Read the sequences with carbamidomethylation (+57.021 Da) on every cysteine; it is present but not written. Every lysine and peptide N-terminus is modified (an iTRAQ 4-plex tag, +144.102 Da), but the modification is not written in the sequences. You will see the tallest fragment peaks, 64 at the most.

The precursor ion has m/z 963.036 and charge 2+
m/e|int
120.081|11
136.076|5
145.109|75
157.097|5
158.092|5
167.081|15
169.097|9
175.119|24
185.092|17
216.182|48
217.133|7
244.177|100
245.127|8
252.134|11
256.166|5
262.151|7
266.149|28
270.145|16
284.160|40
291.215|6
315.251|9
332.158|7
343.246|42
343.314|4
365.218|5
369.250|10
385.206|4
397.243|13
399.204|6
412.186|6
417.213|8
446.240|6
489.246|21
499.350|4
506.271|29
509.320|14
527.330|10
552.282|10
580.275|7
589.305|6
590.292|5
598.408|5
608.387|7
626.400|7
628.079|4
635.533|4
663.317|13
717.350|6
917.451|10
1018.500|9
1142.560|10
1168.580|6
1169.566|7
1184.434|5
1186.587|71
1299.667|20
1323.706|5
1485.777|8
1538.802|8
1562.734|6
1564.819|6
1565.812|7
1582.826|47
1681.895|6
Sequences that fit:
- VVPSVLPATFYTPFSR: 99%
Modifications: only the fixed ones
Formula: C90[13C]3H141N20[15N]O23
Monoisotopic mass: 1924.0580 Da
Protein's organism: Mus musculus
Measured neutral mass: 1924.057 Da
Order not shown by the fragments: P7-A8, F10-T12, P13-F14
Assigned peaks:
175.119,y1
262.151,y2
506.271,y4
917.451,y7
1018.500,y8
1186.587,y10
1299.667,y11
1485.777,y13
1582.826,y14
1681.895,y15
244.177,b1
343.246,b2
527.330,b4
626.400,b5
158.092,y1-NH3
245.127,y2-NH3
489.246,y4-NH3
589.305,y5-H2O
590.292,y5-NH3
1168.580,y10-H2O
1169.566,y10-NH3
1564.819,y14-H2O
1565.812,y14-NH3
509.320,b4-H2O
608.387,b5-H2O
216.182,a1
315.251,a2
598.408,a5
157.097,internal PS-CO
167.081,internal PS-H2O
169.097,internal PA
185.092,internal PS
252.134,internal PAT-H2O
266.149,internal VPS-H2O
270.145,internal PAT
284.160,internal VPS
332.158,internal PFS
397.243,internal PSVL
412.186,internal TFY
417.213,internal PATF
580.275,internal PATFY
120.081,F immonium
136.076,Y immonium
145.109,intact tag

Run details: The sample originates from Mus musculus. Recorded for this sample: material: sperm; itraq mix: Cmtm4 knockout and wild type. The protease here was trypsin. What were the spectra measured on? Q Exactive.